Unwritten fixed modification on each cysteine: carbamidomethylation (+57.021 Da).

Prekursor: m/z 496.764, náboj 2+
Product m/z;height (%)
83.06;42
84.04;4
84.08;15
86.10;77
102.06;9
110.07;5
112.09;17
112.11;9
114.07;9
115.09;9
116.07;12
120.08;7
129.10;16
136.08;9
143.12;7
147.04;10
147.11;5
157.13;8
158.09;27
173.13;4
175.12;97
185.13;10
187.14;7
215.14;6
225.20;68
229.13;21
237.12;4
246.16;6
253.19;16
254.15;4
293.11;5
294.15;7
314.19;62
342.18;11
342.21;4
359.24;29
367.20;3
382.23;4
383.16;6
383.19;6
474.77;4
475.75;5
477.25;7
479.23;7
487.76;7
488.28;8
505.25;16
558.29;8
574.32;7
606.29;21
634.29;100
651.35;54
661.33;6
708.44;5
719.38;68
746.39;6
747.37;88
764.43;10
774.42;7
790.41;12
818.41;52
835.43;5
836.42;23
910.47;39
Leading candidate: no confident match
Measured neutral mass: 991.513 Da

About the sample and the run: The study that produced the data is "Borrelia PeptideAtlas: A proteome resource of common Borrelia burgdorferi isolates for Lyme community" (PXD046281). Taxonomy: Borreliella burgdorferi. Conditions of this sample: run type: fraction series; strain: B31-5A4; extract: total proteome, high pH reversed-phase fractionation; fraction: fraction 1.